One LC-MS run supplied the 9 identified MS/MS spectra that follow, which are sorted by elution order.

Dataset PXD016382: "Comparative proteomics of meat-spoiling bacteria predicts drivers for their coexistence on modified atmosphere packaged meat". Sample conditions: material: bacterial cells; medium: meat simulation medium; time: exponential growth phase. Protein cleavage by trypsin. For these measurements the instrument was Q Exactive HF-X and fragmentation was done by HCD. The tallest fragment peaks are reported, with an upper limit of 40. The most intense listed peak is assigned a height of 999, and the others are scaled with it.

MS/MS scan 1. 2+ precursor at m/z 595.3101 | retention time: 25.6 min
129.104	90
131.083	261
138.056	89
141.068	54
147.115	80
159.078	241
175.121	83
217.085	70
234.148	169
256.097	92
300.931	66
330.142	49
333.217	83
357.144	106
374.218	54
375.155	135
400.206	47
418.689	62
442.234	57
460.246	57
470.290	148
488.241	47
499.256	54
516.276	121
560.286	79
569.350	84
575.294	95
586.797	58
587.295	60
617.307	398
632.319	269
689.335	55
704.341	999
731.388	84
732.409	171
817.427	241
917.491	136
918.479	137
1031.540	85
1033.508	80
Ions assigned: 129.104 is y1-H2O+, 131.083 is a2+, 141.068 is b2-H2O+, 147.115 is y1+, 159.078 is b2+, 234.148 is y2+, 256.097 is b3-NH3+, 330.142 is b4+, 333.217 is y3+, 400.206 is internal-YVH, 516.276 is y9++, 569.350 is y5+, 586.797 is precursor-NH3++, 587.295 is precursor-NH3++ iso1, 732.409 is y6+, 917.491 is y8+, 1031.540 is y9+
Match: SANGQYVHVSK
ID confidence: secure, 99%
Monoisotopic mass: 1188.5887 Da; Precursor error: +14.2 ppm
Likely also present: KGEM(+15.99)INM(+15.99)ESVGNGQTR/3 at m/z 594.95, with 175.121 is y1+, 575.294 is b5+, 632.319 is y6+, 689.335 is b6+, 731.388 is y7+

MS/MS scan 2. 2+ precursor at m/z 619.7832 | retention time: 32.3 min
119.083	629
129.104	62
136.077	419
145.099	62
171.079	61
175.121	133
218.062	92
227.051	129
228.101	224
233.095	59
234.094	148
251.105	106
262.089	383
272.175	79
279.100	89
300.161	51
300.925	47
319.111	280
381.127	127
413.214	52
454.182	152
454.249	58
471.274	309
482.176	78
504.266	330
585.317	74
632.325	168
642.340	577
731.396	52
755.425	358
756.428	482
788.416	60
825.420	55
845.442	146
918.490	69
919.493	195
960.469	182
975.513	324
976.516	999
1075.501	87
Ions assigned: 136.077 is Y immonium, 175.121 is y1+, 251.105 is a2+, 279.100 is b2+, 504.266 is y4+, 632.325 is y5+, 731.396 is y6+, 788.416 is y7+, 845.442 is y8+, 960.469 is y9+, 1075.501 is y10+
Match: YDDGGVQPMTR
ID confidence: secure, 99%
Monoisotopic mass: 1237.5397 Da; Precursor error: +9.8 ppm

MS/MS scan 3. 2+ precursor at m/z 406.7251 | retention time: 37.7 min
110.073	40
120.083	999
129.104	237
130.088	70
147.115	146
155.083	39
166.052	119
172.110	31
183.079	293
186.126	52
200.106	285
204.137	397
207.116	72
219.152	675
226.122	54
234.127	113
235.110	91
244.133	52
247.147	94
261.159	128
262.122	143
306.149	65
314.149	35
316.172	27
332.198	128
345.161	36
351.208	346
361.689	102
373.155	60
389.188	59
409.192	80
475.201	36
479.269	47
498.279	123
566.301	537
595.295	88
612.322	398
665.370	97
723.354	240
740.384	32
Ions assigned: 120.083 is F immonium, 129.104 is y1-H2O+, 130.088 is y1-NH3+, 147.115 is y1+, 207.116 is internal-SF-CO, 219.152 is a2+, 235.110 is internal-SF, 244.133 is y2-NH3+, 247.147 is b2+, 261.159 is y2+, 306.149 is internal-SFA, 316.172 is b3-H2O+, 332.198 is y3+, 479.269 is y4+, 566.301 is y5+, 665.370 is y6+
Match: FVSFANK
ID confidence: secure, 99%
Monoisotopic mass: 811.4228 Da; Precursor error: +15.7 ppm
Likely also present: AQNFFGK/2 at m/z 406.21, with 200.106 is b2+, 204.137 is y2+, 314.149 is b3+, 351.208 is y3+, 498.279 is y4+, 612.322 is y5+, 740.384 is y6+

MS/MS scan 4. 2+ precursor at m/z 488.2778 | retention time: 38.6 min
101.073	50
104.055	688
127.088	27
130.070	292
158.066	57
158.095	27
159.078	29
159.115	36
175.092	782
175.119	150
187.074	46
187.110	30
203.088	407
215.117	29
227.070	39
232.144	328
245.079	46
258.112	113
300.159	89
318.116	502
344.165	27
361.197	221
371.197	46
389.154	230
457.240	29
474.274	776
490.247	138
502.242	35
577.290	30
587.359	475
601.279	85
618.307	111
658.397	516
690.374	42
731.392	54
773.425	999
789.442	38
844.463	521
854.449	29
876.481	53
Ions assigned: 159.115 is a2+, 187.110 is b2+, 577.290 is y5+, 690.374 is y6+, 789.442 is y7+, 876.481 is y8+
Match: VSVLEEATK
ID confidence: probable, 90%
Monoisotopic mass: 974.5284 Da; Precursor error: +12.9 ppm
Likely also present: MADAIIEGR/2 at m/z 488.26, with 175.119 is y1+, 203.088 is b2+, 232.144 is y2+, 318.116 is b3+, 389.154 is b4+, 474.274 is y4+, 502.242 is b5+, 587.359 is y5+, 658.397 is y6+, 773.425 is y7+, 844.463 is y8+

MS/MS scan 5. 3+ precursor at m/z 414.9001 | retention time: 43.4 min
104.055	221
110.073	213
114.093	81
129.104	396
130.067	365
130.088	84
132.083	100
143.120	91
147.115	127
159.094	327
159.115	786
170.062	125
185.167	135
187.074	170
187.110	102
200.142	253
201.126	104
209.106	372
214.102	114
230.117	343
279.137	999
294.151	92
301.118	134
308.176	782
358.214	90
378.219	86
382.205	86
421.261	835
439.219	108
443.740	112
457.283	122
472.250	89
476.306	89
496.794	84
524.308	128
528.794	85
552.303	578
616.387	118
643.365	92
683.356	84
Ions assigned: 104.055 is M immonium, 110.073 is H immonium, 129.104 is y1-H2O+, 130.088 is y1-NH3+, 147.115 is y1+, 159.094 is W immonium, 159.115 is a2+, 187.110 is b2+, 294.151 is y2+, 308.176 is internal-IGH, 443.740 is y7++, 472.250 is y8++, 496.794 is y9-CH4SO++, 528.794 is y9++
Match: SVIGHGWLVM(+15.99)K
ID confidence: secure, 99%
Monoisotopic mass: 1241.6591 Da; Precursor error: +15.6 ppm

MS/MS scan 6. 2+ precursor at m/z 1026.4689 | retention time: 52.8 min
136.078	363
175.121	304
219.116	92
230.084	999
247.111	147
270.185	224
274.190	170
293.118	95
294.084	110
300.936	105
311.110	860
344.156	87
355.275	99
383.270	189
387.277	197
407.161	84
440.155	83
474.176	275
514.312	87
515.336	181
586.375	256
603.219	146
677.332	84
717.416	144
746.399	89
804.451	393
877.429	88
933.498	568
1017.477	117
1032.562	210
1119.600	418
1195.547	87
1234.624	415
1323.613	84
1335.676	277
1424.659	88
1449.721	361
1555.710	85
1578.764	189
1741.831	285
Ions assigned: 136.078 is Y immonium, 175.121 is y1+, 247.111 is b2-CH4SO+, 274.190 is y2+, 293.118 is internal-YE, 311.110 is b2+, 387.277 is y3+, 407.161 is internal-YEN, 440.155 is internal-M(+15.99)YE, 474.176 is b3+, 515.336 is y4+, 586.375 is y5+, 603.219 is b4+, 717.416 is y6+, 804.451 is y7+, 933.498 is y8+, 1032.562 is y9+, 1119.600 is y10+, 1234.624 is y11+, 1335.676 is y12+, 1449.721 is y13+, 1578.764 is y14+, 1741.831 is y15+
Match: YM(+15.99)YENTDSVESMAQLVR
ID confidence: secure, 99%
Monoisotopic mass: 2050.8976 Da; Precursor error: +12.5 ppm

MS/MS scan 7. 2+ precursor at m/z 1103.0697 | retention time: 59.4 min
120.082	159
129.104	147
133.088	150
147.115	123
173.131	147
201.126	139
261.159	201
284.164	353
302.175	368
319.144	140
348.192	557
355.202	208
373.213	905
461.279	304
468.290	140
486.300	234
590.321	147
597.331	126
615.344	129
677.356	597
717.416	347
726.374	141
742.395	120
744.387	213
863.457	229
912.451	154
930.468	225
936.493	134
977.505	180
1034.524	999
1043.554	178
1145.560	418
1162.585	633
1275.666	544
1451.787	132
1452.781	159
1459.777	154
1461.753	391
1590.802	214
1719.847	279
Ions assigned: 129.104 is y1-H2O+, 147.115 is y1+, 173.131 is internal-LS-CO, 201.126 is internal-LS, 261.159 is y2+, 284.164 is b3-H2O+, 302.175 is b3+, 348.192 is y3+, 355.202 is b4-H2O+, 373.213 is b4+, 461.279 is y4+, 468.290 is b5-H2O+, 486.300 is b5+, 590.321 is y5+, 597.331 is b6-H2O+, 615.344 is b6+, 677.356 is y6+, 726.374 is b7-H2O+, 744.387 is b7+, 863.457 is y8+, 912.451 is b8-H2O+, 930.468 is b8+, 977.505 is y9+, 1034.524 is y10+, 1043.554 is b9+, 1145.560 is y11-NH3+, 1162.585 is y11+, 1275.666 is y12+, 1461.753 is y13+, 1590.802 is y14+, 1719.847 is y15+
Match: STLAIEEWIQGNSVSELSNK
ID confidence: secure, 99%
Monoisotopic mass: 2204.0961 Da; Precursor error: +13.0 ppm

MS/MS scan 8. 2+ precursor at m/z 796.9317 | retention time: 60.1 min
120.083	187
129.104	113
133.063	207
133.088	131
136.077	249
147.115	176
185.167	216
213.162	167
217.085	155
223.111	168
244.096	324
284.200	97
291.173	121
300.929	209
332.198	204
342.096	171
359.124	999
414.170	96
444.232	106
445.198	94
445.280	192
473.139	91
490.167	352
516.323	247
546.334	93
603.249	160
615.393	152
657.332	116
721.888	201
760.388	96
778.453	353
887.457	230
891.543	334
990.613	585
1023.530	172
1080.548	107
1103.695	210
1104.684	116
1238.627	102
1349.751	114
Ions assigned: 129.104 is y1-H2O+, 136.077 is Y immonium, 147.115 is y1+, 185.167 is internal-IV-CO, 213.162 is internal-IV, 244.096 is b2+, 284.200 is internal-VAI, 332.198 is y3+, 342.096 is b3-NH3+, 359.124 is b3+, 445.280 is y4+, 473.139 is b4-NH3+, 490.167 is b4+, 516.323 is y5+, 603.249 is b5+, 615.393 is y6+, 778.453 is y7+, 891.543 is y8+, 990.613 is y9+, 1103.695 is y10+, 1349.751 is y12+
Match: DQDMIVIYVAIGQK
ID confidence: secure, 99%
Monoisotopic mass: 1591.8280 Da; Precursor error: +13.1 ppm

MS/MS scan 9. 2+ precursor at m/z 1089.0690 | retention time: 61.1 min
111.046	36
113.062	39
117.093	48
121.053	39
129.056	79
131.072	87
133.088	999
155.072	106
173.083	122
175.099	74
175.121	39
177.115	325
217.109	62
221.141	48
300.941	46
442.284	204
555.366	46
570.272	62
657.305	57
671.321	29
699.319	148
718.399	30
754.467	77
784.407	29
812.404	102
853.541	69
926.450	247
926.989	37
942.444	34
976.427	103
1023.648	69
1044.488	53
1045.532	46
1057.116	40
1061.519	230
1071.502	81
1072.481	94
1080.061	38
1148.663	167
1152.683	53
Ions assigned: 175.121 is y1+, 442.284 is y4+, 555.366 is y5+, 754.467 is y7+, 853.541 is y8+, 1023.648 is y10+, 1080.061 is precursor-H2O++, 1152.683 is y11+
Match: TPEM(+15.99)HADNLEGIVAQIPGIR
ID confidence: probable, 90%
Monoisotopic mass: 2176.0947 Da; Precursor error: +13.2 ppm